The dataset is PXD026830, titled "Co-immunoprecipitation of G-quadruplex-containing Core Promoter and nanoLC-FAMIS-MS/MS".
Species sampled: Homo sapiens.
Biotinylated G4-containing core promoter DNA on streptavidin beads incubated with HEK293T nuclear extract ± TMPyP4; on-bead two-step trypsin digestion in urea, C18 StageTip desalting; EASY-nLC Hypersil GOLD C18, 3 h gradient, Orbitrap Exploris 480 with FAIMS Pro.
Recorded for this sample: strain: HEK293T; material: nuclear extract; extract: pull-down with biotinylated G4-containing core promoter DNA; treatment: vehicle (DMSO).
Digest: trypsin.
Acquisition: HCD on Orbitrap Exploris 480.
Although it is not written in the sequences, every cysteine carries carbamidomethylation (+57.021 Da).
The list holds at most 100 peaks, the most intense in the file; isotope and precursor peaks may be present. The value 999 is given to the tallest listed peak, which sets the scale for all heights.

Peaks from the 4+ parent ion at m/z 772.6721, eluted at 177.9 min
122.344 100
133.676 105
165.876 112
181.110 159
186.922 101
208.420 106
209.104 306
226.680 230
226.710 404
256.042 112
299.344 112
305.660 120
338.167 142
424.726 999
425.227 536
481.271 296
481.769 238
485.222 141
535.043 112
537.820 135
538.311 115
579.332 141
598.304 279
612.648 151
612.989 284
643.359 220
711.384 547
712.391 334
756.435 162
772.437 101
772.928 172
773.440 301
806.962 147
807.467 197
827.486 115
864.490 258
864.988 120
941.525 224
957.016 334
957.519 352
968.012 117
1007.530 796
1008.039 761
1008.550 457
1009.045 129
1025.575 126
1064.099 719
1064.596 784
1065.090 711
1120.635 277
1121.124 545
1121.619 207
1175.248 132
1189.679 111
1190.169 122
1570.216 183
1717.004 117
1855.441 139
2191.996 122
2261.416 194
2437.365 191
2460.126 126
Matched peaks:
  643.359 y6
  756.435 y7 +I
  827.486 y8 +A
  941.525 y9 +N
  957.016 y18 2+
  1007.530 y19 2+ +T
  1064.099 y20 2+ +L
  1120.635 y21 2+ +L
  209.104 b2 +HA
  485.222 b4 +FE
  598.304 b5 +I
  711.384 b6 +I
  424.726 b7 2+ +H
  481.271 b8 2+ +L
  537.820 b9 2+ +L
  612.648 b16 3+
  968.012 b17 2+ +V
  338.167 b3-H2O
  579.332 b10-H2O 2+
  181.110 a2
  425.227 b7 2+ iso1
  481.769 b8 2+ iso1
  712.391 b6 iso1
  957.519 y18 2+ iso1
  1008.039 y19 2+ iso1
  1008.550 y19 2+ iso2
  1009.045 y19 2+ iso3
  1064.596 y20 2+ iso1
  1065.090 y20 2+ iso2
Possible sequences: {"HAFEIIHLLTGENPLQVLVNAIINSGPR plus a sodium ion in place of a proton (+21.982 Da), site not determined": 0.90}
From protein: Small ribosomal subunit protein uS7 (RPS5, P46782)
Protein positions: 95-122
Protein's organism: Homo sapiens